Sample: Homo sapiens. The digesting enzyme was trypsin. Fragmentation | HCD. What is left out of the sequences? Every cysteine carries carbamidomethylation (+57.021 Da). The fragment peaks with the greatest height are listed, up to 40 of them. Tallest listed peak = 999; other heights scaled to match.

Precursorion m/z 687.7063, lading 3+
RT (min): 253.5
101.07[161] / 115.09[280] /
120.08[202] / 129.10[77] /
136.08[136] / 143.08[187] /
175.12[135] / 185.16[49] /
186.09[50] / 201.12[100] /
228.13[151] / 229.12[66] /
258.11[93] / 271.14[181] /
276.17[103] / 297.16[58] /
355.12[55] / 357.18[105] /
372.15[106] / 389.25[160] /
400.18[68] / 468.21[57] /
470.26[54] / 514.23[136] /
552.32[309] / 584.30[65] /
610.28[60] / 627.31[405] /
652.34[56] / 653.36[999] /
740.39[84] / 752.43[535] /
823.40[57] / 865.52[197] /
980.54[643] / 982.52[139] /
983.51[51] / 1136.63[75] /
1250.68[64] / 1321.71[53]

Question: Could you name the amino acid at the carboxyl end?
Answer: Arginine, R.

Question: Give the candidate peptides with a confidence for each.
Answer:
1. (+43.01)-VQENLLANGVDLVTYITR | confident, 99%

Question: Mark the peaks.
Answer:
653.36: y(5)
980.54: y(8)
752.43: y(6)
627.31: b(5)
552.32: y(4)
115.09: a(1)
865.52: y(7)
143.08: b(1)
271.14: b(2)
101.07: immonium Q
389.25: y(3)
228.13: internal-NL
514.23: b(4)
136.08: immonium Y
175.12: y(1)
372.15: internal-QEN
357.18: internal-ENL
276.17: y(2)
201.12: internal-VT
258.11: internal-QE
740.39: b(6)
1136.63: y(10)
400.18: b(3)
229.12: internal-DL
1250.68: y(11)
610.28: b(5)-NH3
1321.71: y(12)
186.09: internal-AN

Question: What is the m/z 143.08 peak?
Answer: The ion observed at m/z 143.08 is b(1). It represents the first residue (V), charge 1+.

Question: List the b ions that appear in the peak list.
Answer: b1, b2, b3, b4, b5 and b6.